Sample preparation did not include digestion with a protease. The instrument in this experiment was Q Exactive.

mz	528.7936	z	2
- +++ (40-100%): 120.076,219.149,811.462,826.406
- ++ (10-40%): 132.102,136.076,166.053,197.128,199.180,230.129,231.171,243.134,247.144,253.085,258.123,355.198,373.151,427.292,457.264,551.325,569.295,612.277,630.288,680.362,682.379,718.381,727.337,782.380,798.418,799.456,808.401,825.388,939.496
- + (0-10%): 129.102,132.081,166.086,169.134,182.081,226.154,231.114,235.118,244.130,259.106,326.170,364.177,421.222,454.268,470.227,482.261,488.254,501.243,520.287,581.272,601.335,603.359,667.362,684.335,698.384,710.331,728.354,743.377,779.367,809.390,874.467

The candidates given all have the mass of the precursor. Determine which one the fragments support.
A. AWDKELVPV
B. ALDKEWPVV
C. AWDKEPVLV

Option: C; peptide: AWDKEPVLV. Ion types: b and y; matched: 8 for A, 2 for B and 11 for C.

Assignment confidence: confident, 99%
Peak annotations: y2+ (231.171), y4+ (427.292), y7+ (799.456), b2+ (258.123), b3+ (373.151), b4+ (501.243), b5+ (630.288), b6+ (727.337), b6++ (364.177), b7+ (826.406), b8+ (939.496), b5-H2O+ (612.277), b7-H2O+ (808.401), b7-NH3+ (809.390), a2+ (230.129), a7+ (798.418), int(EPV) (326.170), int(KEP) (355.198), int(KEPV) (454.268), int(DKEP) (470.227)